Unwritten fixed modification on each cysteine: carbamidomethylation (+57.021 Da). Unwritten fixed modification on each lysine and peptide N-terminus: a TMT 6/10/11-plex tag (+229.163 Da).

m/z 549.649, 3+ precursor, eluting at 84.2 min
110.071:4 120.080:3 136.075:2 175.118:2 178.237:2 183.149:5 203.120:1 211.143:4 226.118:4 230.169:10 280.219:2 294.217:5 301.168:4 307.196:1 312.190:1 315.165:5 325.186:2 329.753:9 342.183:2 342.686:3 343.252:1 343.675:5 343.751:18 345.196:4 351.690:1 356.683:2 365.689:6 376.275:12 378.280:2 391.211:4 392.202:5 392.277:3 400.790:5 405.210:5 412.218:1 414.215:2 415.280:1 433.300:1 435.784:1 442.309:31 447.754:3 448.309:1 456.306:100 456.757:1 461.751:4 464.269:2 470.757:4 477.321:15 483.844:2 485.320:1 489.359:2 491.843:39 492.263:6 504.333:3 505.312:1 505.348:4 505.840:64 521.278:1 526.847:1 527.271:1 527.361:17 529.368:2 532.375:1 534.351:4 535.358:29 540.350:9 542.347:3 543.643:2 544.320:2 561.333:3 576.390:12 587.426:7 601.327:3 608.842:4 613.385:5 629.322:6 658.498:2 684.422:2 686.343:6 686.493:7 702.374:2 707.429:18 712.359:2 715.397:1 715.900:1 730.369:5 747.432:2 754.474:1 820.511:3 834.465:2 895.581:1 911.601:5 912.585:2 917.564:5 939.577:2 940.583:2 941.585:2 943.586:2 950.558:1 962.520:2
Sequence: DFHTPIMVTK
Match confidence: high, 99%
Modified residues: only the fixed ones
Molecular formula: C70[13C]8H125N15[15N]2O19S
Monoisotopic mass: 1645.9267 Da
Intensity explained: 23%
Bond coverage: 9 of 9
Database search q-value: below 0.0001
Identified fragments:
mz,ion
110.071,H immonium
120.080,F immonium
230.169,cleaved tag
312.190,internal TPI
315.165,b3++
342.183,internal PIM
345.196,b1
356.683,b4-H2O++
365.689,b4++
376.275,y1
405.210,b5-H2O++
414.215,b5++
461.751,b6-H2O++
464.269,a2
470.757,b6++
477.321,y2
492.263,b2
527.271,b7-H2O++
543.643,p-H2O+++
576.390,y3
601.327,a3
629.322,b3
702.374,a4
707.429,y4
712.359,b4-H2O
730.369,b4
820.511,y5
917.564,y6

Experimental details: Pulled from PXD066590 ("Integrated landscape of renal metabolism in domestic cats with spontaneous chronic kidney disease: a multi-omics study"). In terms of species, the sample is from Felis catus. The sample: material: kidney cortex. Proteolysis: trypsin. The data come from Orbitrap Fusion Lumos.